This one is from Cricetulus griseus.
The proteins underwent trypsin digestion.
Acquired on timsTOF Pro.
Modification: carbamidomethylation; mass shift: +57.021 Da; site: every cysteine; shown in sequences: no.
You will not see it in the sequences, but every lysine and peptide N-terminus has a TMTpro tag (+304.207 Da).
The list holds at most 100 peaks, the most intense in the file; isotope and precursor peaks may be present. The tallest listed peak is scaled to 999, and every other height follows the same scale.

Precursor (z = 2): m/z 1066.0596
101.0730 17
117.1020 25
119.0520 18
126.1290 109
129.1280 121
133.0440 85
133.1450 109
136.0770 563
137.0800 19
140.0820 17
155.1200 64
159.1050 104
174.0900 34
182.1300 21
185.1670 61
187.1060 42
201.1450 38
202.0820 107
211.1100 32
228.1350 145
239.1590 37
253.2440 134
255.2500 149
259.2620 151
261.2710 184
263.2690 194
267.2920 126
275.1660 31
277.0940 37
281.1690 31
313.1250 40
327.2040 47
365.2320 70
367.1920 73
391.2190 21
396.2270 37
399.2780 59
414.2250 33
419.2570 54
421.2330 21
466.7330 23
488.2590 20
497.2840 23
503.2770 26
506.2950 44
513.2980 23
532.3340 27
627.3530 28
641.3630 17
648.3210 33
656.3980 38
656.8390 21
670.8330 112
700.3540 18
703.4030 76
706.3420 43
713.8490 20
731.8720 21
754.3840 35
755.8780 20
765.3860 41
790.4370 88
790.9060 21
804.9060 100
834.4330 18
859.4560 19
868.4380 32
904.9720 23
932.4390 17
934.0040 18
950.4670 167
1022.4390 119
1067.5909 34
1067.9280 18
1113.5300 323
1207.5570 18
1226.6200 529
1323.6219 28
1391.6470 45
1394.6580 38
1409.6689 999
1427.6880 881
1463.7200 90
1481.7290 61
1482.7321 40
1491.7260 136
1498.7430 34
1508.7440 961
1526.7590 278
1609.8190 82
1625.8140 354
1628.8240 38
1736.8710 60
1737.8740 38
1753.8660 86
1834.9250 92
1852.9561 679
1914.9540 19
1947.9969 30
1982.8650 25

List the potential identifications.
NLGNSCYLNSVVQVLF
Confidence: 0.99
Other candidates: none close

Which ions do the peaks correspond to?
1409.6689 (b10-H2O) | 1508.7440 (b11-H2O) | 1427.6880 (b10) | 1852.9561 (b14) | 136.0770 (Imm-Y) | 1226.6200 (b8) | 1625.8140 (b12) | 1113.5300 (b7) | 1526.7590 (b11) | 950.4670 (b6) | 228.1350 (int. LN) | 129.1280 (tag reporter) | 126.1290 (tag reporter) | 133.1450 (tag reporter) | 202.0820 (int. NS) | 1834.9250 (b14-H2O) | 790.4370 (b5) | 1753.8660 (b13) | 133.0440 (Imm-C(cam)) | 703.4030 (b4) | 1736.8710 (b13-NH3) | 419.2570 (b1) | 327.2040 (int. VVQ) | 506.2950 (y4) | 187.1060 (int. SV) | 1737.8740 (b13-NH3 iso1) | 1947.9969 (b15-H2O) | 1323.6219 (b9-NH3) | 532.3340 (b2) | 137.0800 (Imm-Y iso1)